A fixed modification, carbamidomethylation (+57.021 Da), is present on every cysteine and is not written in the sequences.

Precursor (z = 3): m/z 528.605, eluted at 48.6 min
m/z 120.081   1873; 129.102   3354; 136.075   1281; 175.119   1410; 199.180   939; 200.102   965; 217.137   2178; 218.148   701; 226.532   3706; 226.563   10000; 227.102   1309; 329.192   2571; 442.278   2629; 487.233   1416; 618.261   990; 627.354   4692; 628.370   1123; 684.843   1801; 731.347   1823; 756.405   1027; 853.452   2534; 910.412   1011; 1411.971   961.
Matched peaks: [(175.12, "y1+"), (217.14, "a2+"), (329.19, "y3+"), (442.28, "y4+"), (487.23, "int(KGWD)"), (627.35, "y6+"), (731.35, "b6+"), (756.41, "y7+"), (853.45, "y8+")]
Best hit: IMKGWDPEGQLGPR
Probability: 90%
Molecular formula: C70H110N20O20S
Theoretical neutral mass: 1582.7926 Da
Bonds covered: 6 of 13
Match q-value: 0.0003

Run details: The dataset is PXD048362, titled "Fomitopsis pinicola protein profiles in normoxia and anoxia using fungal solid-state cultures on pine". Sample organism: Fomitopsis pinicola. Shotgun proteomics compared the brown-rot fungus Fomitopsis pinicola grown in solid-state culture on pine wood under normoxia (air) and anoxia (nitrogen). The aim was to characterise the molecular changes, including wood-degrading enzymes, induced by each atmosphere. Digestion was done with trypsin. Note that the instrument was Orbitrap Exploris 480.